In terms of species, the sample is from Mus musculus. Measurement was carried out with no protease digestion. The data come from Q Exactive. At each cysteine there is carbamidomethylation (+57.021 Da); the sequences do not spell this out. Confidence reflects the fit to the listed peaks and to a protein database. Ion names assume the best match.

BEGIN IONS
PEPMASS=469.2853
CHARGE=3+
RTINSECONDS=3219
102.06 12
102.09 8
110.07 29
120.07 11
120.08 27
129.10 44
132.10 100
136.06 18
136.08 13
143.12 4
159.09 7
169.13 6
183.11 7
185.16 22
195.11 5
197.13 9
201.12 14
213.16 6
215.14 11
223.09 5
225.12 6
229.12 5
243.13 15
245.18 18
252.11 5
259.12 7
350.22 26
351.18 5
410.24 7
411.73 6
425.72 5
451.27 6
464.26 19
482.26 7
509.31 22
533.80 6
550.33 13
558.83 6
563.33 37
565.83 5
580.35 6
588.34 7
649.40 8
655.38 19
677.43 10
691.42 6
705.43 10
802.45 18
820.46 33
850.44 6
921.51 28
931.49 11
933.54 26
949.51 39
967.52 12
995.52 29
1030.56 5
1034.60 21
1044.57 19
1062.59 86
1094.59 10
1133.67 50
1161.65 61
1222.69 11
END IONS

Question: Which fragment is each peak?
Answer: 132.10: y1 +L | 245.18: y2 +L | 213.16: b2 +LV | 350.22: b3 +H | 464.26: b4 +N | 563.33: b5 +V | 691.42: b6 +K | 820.46: b7 +E | 933.54: b8 +L | 1062.59: b9 +E | 1161.65: b10 +V | 588.34: y10-H2O++ | 802.45: b7-H2O | 1044.57: b9-H2O | 185.16: a2 | 1034.60: a9 | 1133.67: a10 | 201.12: internal EV-CO | 215.14: internal EL-CO | 225.12: internal EL-H2O | 229.12: internal EV | 243.13: internal EL | 252.11: internal HN | 351.18: internal VHN | 102.06: imm E | 110.07: imm H

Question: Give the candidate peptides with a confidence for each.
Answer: LVHNVKELEVLL
Confidence: 99%
Alternative assignments: none close

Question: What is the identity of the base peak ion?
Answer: m/z 132.10 is y1: the last residue (L), charge 1+.

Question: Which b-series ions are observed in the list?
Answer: b2, b3, b4, b5, b6, b7, b8, b9 and b10.

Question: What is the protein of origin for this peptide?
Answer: Large ribosomal subunit protein eL32 (Rpl32, P62911), residues 78 to 89.

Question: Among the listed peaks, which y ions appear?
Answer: y1 and y2.